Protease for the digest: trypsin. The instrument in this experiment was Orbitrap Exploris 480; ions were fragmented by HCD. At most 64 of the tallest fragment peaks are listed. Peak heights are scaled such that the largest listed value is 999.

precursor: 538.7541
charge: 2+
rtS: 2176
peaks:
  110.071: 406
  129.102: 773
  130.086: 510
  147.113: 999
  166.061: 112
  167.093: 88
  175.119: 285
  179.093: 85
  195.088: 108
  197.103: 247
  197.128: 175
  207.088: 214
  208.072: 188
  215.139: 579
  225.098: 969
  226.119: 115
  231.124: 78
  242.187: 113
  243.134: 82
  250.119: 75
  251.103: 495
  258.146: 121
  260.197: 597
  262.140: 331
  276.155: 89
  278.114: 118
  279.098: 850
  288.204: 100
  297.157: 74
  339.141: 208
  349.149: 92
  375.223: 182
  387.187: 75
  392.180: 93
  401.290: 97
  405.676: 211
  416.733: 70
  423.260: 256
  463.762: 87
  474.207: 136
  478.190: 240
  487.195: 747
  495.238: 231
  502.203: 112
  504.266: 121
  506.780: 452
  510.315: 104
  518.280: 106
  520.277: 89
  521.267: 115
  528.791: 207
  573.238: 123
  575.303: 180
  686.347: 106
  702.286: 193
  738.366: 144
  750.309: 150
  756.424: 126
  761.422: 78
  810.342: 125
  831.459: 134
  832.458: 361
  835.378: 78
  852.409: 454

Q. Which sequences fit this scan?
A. SHNYAELDK
Probability correct: 0.99

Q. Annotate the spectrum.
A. H immonium 110.071, y1-H2O 129.102, y1-NH3 130.086, y1 147.113, a2 197.103, b2-H2O 207.088, b2 225.098, y2 262.140, b3 339.141, internal NYA 349.149, y3 375.223, a4 474.207, internal NYAE 478.190, y8++ 495.238, b4 502.203, y4 504.266, b5 573.238, y5 575.303, b6 702.286, y6 738.366, y7-NH3 835.378, y7 852.409

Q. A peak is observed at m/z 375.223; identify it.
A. It is y3 at m/z 375.223: the last 3 residues (LDK), charge 1+.